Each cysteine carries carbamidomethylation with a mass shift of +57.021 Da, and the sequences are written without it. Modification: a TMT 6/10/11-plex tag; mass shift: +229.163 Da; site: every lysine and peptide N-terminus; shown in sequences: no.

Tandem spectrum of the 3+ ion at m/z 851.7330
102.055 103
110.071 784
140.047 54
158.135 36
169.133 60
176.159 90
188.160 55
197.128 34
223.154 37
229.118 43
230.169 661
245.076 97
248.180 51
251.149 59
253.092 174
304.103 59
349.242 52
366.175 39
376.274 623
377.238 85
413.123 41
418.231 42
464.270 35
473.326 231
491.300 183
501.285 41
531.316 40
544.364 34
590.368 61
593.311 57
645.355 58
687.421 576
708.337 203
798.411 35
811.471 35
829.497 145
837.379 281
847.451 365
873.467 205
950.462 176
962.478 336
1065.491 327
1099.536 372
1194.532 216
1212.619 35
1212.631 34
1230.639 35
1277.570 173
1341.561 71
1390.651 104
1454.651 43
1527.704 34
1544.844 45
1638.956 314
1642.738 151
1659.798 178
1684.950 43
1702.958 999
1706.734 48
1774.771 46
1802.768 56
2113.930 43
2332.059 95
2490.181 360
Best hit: FSEDEIDEM(ox)LHDCPVDK
Posterior probability: 99%
Modifications: oxidation on M9; Precursor error: -1.8 ppm; Cleavages seen: 16 of 16; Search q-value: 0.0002; From protein: EF-hand domain-containing protein (NEMVEDRAFT_v1g163008, A7RUX1); Residues: 134-150; Organism: Nematostella vectensis; Neutral mass: 2552.177 Da
Ions assigned:
y1: 376.274
y2: 491.300
y3: 590.368
y4: 687.421
y5: 847.451
y6: 962.478
y7: 1099.536
y8: 1212.619
b1: 377.238
b2: 464.270
b3: 593.311
b4: 708.337
b5: 837.379
b6: 950.462
b7: 1065.491
b8: 1194.532
b9: 1341.561
b10: 1454.651
b12: 1706.734
b9-CH4SO: 1277.570
b10-CH4SO: 1390.651
b11-CH4SO: 1527.704
b12-CH4SO: 1642.738
b13-CH4SO: 1802.768
a1: 349.242
internal-PV-CO: 169.133
internal-PV: 197.128
internal-LH-CO: 223.154
internal-ID: 229.118
internal-ED: 245.076
internal-LH: 251.149
internal-HD: 253.092
internal-LHD: 366.175
internal-HDC: 413.123
immonium E: 102.055
immonium H: 110.071
tag ion: 230.169

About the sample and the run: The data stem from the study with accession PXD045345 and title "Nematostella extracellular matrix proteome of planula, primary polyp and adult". The sample comes from Nematostella vectensis. Conditions of this sample: material: decellularized mesoglea (extracellular matrix). The enzyme used for digestion was trypsin. Mass spectrometer: Q Exactive.